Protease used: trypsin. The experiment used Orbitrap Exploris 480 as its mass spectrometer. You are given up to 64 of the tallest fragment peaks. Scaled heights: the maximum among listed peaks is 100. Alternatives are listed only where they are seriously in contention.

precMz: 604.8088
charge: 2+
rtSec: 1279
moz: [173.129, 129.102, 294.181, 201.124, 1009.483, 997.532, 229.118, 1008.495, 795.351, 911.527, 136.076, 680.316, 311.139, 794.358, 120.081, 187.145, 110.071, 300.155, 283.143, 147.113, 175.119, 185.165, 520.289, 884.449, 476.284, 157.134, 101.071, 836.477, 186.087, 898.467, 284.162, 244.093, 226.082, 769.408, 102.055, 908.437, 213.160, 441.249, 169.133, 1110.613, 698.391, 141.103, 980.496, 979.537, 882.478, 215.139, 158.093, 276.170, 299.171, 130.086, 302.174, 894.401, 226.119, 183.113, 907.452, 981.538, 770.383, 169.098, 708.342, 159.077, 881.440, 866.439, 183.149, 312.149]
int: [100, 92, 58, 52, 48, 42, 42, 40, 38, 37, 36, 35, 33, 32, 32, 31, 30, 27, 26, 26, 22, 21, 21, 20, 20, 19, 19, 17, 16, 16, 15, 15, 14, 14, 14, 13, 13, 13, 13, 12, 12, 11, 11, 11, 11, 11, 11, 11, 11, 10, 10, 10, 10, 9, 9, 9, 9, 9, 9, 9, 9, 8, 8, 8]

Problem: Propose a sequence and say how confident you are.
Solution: TVTINC[Carbamidomethyl]PFTR (0.99)

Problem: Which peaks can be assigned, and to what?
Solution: 175.119 is y1; 276.170 is y2; 520.289 is y4; 680.316 is y5; 794.358 is y6; 907.452 is y7; 1008.495 is y8; 201.124 is b2; 302.174 is b3; 158.093 is y1-NH3; 183.113 is b2-H2O; 284.162 is b3-H2O; 173.129 is a2; 120.081 is F immonium

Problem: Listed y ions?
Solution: y1, y2, y4, y5, y6, y7 and y8.